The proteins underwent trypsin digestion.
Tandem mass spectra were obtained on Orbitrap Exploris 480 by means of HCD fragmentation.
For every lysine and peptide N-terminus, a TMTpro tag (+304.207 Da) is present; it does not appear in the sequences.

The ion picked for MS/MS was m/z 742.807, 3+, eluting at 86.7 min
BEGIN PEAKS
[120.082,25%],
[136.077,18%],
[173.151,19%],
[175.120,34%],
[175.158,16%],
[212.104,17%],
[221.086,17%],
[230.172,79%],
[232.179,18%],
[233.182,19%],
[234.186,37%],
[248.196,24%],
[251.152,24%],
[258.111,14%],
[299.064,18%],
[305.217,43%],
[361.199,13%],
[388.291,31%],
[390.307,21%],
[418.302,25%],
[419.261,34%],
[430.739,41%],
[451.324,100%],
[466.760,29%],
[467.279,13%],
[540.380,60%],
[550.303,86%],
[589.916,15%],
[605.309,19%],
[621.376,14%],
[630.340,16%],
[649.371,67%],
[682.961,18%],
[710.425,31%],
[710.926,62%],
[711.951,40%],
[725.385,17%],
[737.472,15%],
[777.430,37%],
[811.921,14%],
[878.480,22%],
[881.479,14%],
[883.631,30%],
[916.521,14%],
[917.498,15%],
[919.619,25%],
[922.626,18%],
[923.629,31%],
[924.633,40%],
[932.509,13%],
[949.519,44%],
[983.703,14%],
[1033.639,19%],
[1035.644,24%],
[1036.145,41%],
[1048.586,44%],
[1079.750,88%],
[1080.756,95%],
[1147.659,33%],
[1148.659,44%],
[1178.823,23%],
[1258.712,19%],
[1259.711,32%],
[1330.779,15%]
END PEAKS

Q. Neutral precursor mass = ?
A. Subtract 1.00728 from the m/z and multiply the result by 3: 2225.399 Da.

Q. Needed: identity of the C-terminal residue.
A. Lysine, written K.

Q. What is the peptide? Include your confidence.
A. NMVQTAVVPVKK
Estimated confidence: very strong

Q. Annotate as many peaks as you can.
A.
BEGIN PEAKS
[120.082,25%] n/a,
[136.077,18%] n/a,
[173.151,19%] n/a,
[175.120,34%] n/a,
[175.158,16%] n/a,
[212.104,17%] n/a,
[221.086,17%] n/a,
[230.172,79%] n/a,
[232.179,18%] n/a,
[233.182,19%] n/a,
[234.186,37%] n/a,
[248.196,24%] n/a,
[251.152,24%] n/a,
[258.111,14%] n/a,
[299.064,18%] n/a,
[305.217,43%] intact tag,
[361.199,13%] n/a,
[388.291,31%] n/a,
[390.307,21%] n/a,
[418.302,25%] n/a,
[419.261,34%] b1,
[430.739,41%] n/a,
[451.324,100%] y1,
[466.760,29%] n/a,
[467.279,13%] n/a,
[540.380,60%] y4^2,
[550.303,86%] b2,
[589.916,15%] y5^2,
[605.309,19%] n/a,
[621.376,14%] a3,
[630.340,16%] n/a,
[649.371,67%] b3,
[682.961,18%] n/a,
[710.425,31%] n/a,
[710.926,62%] n/a,
[711.951,40%] n/a,
[725.385,17%] n/a,
[737.472,15%] n/a,
[777.430,37%] b4,
[811.921,14%] n/a,
[878.480,22%] b5,
[881.479,14%] n/a,
[883.631,30%] y2,
[916.521,14%] n/a,
[917.498,15%] n/a,
[919.619,25%] n/a,
[922.626,18%] n/a,
[923.629,31%] n/a,
[924.633,40%] n/a,
[932.509,13%] n/a,
[949.519,44%] b6,
[983.703,14%] n/a,
[1033.639,19%] n/a,
[1035.644,24%] n/a,
[1036.145,41%] n/a,
[1048.586,44%] b7,
[1079.750,88%] y4,
[1080.756,95%] y4+i,
[1147.659,33%] b8,
[1148.659,44%] b8+i,
[1178.823,23%] y5,
[1258.712,19%] n/a,
[1259.711,32%] n/a,
[1330.779,15%] n/a
END PEAKS

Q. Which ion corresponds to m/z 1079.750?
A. The ion y4 accounts for m/z 1079.750: the last 4 residues (PVKK), charge 1+.